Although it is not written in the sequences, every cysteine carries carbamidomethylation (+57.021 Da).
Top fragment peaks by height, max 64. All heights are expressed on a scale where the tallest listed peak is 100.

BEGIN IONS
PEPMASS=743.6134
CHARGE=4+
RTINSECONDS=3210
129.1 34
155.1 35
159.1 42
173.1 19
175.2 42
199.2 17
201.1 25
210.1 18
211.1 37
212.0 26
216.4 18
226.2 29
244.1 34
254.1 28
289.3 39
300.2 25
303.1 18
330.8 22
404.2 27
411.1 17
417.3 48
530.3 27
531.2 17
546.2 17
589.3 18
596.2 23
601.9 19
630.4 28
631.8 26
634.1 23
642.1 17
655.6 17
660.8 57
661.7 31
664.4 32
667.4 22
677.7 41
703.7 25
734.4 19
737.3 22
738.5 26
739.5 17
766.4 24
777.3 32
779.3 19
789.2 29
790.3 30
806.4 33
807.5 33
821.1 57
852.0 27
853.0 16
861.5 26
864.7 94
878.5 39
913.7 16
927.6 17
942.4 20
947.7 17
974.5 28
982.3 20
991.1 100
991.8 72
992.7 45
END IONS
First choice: LSENTDFLAPGVSSFTDSNQQESITKR (confidence 99%)
PTMs: none | Elemental formula: C126H199N35O48 | Explained intensity: 26% | Backbone bonds with an ion: 10 of 26 | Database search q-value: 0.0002 | Neutral mass: 2970.424 Da | Order not shown by the fragments: L1-S2, E3-F7, L8-A9, G11-V12, F15-Q20, Q21-I24, T25-K26
Explained peaks:
y1: 175.2
b2: 201.1
y2 or y5²⁺: 303.1
y3: 404.2
y13²⁺: 777.3
b7: 807.5
y14²⁺: 821.1
y7: 861.5
y15²⁺: 864.7
y17²⁺: 942.4
b9-NH3: 974.5
y18²⁺: 991.1

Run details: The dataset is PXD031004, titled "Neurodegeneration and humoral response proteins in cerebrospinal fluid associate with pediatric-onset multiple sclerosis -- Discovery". Sample: Homo sapiens. The protein sample was treated with trypsin for digestion. Data acquired on Orbitrap Fusion. The fragment scans are low resolution (about ±0.5 m/z).